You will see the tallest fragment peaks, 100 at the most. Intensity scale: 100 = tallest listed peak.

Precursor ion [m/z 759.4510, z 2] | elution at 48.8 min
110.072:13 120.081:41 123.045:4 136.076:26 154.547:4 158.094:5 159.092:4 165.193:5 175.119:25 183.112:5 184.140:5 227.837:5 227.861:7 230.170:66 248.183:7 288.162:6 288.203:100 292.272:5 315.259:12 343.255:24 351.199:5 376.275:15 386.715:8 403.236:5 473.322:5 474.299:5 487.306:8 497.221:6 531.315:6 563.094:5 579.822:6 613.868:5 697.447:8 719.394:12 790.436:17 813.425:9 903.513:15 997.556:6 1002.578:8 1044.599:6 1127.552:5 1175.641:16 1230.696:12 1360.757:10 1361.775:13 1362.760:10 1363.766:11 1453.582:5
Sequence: [TMT6plex]-LMGTSALVLDLR
Confidence in the match: 99%
Calculated monoisotopic mass: 1516.8850 Da
Precursor error: +1.6 ppm
Share of listed intensity explained: 56%
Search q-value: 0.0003
Specificity: one end was not made by the enzyme
Fragment ions:
y1-NH3: 158.094
y1: 175.119
tag ion: 230.170
y2: 288.203
a1: 315.259
b1: 343.255
y3: 403.236
b2: 474.299
b3: 531.315
y11-NH3²⁺: 579.822
b5: 719.394
b6: 790.436
b7: 903.513
b8: 1002.578
y10: 1044.599
y11: 1175.641
b10: 1230.696

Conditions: Taxonomy: Homo sapiens. Recorded for this sample: material: vitreous humor. Digestion of the proteins employed trypsin. For these measurements the instrument was Orbitrap Exploris 480 and fragmentation was done by HCD.